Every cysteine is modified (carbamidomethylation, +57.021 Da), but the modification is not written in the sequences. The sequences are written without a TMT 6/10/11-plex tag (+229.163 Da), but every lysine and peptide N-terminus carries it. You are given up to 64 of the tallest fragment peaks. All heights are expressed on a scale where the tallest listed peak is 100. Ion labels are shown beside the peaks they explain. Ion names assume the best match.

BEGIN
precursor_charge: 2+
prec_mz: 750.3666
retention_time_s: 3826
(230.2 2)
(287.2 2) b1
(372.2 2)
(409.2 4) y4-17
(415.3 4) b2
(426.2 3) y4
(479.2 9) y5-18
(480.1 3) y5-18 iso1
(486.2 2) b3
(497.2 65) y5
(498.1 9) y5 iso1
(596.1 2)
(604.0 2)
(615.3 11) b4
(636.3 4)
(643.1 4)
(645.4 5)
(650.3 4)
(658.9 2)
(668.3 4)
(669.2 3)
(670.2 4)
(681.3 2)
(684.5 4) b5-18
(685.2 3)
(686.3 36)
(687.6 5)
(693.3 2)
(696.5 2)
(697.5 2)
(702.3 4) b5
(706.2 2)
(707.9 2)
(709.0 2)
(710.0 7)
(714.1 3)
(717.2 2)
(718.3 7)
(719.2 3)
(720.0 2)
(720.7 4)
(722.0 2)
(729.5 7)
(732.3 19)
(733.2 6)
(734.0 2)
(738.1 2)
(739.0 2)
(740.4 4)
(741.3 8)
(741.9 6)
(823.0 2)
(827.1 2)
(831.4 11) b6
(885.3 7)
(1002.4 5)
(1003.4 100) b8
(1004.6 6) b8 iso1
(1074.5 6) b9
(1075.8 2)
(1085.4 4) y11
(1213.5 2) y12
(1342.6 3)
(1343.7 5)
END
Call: GQAESEGDAPGPR
Estimated probability: 99%
Competing matches: -
Modified residues: only the fixed ones; Mass error: -1.9 ppm; Share of listed intensity explained: 54%; Bonds covered: 8 of 12; Source protein: Cell growth regulator with EF hand domain protein 1 (Cgref1, P97586); Species: Rattus norvegicus; Neutral mass: 1498.719 Da

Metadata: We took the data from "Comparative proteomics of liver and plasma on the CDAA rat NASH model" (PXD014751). The sample was prepared from Rattus norvegicus. Sample details: strain: Han Wistar (RjHan:WI); time: 12 weeks on diet; diet: CDAA and CSAA animals mixed in one TMT plex. The proteins underwent trypsin digestion. Fragmentation by CID; spectra measured on Orbitrap Fusion Lumos. Fragment masses are of low resolution, good to about 0.5 m/z.